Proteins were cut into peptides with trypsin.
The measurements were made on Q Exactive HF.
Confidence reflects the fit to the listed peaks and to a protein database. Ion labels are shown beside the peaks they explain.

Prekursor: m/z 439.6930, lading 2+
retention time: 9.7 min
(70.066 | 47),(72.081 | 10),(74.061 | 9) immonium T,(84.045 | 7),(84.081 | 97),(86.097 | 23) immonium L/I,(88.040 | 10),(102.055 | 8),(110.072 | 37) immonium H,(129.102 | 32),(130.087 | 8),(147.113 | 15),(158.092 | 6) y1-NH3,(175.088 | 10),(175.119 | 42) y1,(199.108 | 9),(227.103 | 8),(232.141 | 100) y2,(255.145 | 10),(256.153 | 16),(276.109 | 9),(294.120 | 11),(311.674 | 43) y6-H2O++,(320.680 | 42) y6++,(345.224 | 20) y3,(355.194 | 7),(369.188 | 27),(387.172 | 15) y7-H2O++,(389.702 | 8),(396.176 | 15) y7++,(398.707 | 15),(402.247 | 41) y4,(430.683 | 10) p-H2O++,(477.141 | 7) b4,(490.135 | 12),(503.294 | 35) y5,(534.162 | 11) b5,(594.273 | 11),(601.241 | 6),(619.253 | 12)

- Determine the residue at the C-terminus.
  R = arginine.

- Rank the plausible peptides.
  SC[+47.9847]HTGLGR
Assignment confidence: 0.90

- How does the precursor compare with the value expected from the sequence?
  Error +0.3 ppm vs. calculated m/z 439.6929.